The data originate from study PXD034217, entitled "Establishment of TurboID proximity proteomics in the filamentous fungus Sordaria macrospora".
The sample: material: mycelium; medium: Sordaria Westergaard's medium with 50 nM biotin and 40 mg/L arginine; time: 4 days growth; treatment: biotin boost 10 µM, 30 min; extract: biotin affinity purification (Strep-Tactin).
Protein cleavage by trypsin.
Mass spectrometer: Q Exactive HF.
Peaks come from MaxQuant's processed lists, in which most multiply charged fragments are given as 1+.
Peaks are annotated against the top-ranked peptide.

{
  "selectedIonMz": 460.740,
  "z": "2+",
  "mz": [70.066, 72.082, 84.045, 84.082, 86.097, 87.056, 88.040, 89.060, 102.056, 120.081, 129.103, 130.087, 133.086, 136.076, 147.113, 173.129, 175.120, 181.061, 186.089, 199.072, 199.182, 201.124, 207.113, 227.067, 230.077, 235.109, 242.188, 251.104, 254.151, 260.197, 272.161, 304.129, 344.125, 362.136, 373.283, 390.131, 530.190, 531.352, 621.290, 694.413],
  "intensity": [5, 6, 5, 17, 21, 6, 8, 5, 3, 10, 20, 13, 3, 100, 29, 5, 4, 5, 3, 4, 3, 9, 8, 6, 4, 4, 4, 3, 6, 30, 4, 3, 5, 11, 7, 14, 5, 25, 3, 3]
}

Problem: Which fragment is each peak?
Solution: {"a1": 84.05, "imm(K-NH3)": 84.08, "imm(L/I)": 86.10, "imm(D)": 88.04, "y1-H2O": 129.10, "y1-NH3": 130.09, "imm(Y)": 136.08, "y1": 147.11, "internal-SI-CO": 173.13, "a2": 199.07, "internal-SI": 201.12, "internal-YA-CO": 207.11, "b2": 227.07, "internal-YA": 235.11, "y2-H2O": 242.19, "internal-ASI-H2O": 254.15, "y2": 260.20, "internal-ASI": 272.16, "a3": 362.14, "y3": 373.28, "b3": 390.13, "b5-H2O": 530.19, "y5": 531.35, "y6": 694.41}

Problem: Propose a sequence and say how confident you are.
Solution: [-17.0265]-QDYASILK, firm

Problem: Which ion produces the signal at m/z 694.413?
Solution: Peak at m/z 694.413, assigned y6: the last 6 residues (YASILK), charge 1+.

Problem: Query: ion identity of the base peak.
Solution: The m/z 136.076 peak is imm(Y), meaning the immonium ion of tyrosine.

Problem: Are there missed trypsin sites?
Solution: No, none.